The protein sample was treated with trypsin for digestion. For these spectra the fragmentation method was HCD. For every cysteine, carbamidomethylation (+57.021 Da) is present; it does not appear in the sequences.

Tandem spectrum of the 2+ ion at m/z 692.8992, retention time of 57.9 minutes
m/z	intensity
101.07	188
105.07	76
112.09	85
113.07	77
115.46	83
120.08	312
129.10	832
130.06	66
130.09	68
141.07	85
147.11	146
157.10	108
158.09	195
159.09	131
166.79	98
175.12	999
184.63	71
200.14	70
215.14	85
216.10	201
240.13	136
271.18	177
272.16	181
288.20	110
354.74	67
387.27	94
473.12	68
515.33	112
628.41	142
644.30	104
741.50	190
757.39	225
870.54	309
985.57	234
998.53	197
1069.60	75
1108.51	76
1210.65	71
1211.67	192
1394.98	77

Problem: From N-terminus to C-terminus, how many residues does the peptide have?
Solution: It contains 11 residues.

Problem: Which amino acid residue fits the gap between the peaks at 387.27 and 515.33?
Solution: The peaks are 128.06 apart, matching glutamine (Q) with residue mass 128.06.

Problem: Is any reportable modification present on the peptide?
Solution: Yes, carbamylation on the N-terminus.

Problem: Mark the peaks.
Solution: 101.07 imm Q, 112.09 imm R-NH3, 129.10 a1, 157.10 b1, 158.09 y1-NH3, 175.12 y1, 271.18 y2-NH3, 288.20 y2, 387.27 y3, 515.33 y4, 628.41 y5, 644.30 b5, 741.50 y6, 757.39 b6, 870.54 y7, 985.57 y8, 998.53 b8, 1211.67 y10-NH3

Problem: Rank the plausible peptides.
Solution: [Carbamyl]-ISRDELLQVLR
Confidence in the match: 99%
Alternative assignments: n/a

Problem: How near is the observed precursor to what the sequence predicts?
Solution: Theory gives m/z 692.8990; the error is then +0.3 ppm.

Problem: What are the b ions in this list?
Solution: b1, b5, b6 and b8.

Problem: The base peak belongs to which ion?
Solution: The peak at m/z 175.12 belongs to y1, i.e. the last residue (R), charge 1+.

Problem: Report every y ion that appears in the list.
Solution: y1, y2, y3, y4, y5, y6, y7 and y8.